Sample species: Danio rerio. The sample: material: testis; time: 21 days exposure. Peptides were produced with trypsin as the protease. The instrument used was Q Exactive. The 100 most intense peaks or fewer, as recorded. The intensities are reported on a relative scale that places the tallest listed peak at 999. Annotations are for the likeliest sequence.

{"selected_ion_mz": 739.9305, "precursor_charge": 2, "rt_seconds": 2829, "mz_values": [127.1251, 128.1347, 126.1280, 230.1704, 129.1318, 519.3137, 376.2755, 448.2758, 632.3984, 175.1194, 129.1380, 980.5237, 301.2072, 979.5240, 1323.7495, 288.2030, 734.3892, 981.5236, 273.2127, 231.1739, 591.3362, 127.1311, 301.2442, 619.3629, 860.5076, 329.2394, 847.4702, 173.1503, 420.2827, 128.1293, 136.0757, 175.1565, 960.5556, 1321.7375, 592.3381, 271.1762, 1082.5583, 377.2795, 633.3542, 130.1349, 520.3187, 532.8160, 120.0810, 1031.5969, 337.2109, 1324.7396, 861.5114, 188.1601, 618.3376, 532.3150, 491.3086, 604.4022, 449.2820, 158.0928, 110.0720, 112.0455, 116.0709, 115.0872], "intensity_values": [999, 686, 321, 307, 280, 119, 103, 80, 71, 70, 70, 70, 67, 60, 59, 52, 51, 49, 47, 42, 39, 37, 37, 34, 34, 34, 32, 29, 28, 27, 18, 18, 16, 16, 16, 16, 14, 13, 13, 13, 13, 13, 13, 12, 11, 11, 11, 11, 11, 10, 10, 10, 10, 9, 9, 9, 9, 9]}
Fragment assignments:
376.2755 → y1
491.3086 → y2
619.3629 → y3
734.3892 → y4
847.4702 → y5
960.5556 → y6
1031.5969 → y7
301.2072 → b1
448.2758 → b2
519.3137 → b3
632.3984 → b4
860.5076 → b6
273.2127 → a1
420.2827 → a2
604.4022 → a4
120.0810 → immonium F
230.1704 → intact tag
126.1280 → reporter
127.1251 → reporter
127.1311 → reporter
128.1293 → reporter
128.1347 → reporter
129.1318 → reporter
129.1380 → reporter
130.1349 → reporter
231.1739 → intact tag M+1
377.2795 → y1 M+1
449.2820 → b2 M+1
520.3187 → b3 M+1
861.5114 → b6 M+1
Likeliest peptide: [+229.1629]-AFAIIDQDK[+229.1629]
Match probability: 99%
Error: -5.5 ppm | Matched intensity: 83% | Backbone bonds with an ion: 8 of 8 | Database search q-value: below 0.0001 | Protein: Parvalbumin (pvalb4, Q6IMW7) | Residues: 47-55 | Protein's organism: Danio rerio | Measured neutral mass: 1477.846 Da | Residues the ladder does not order: none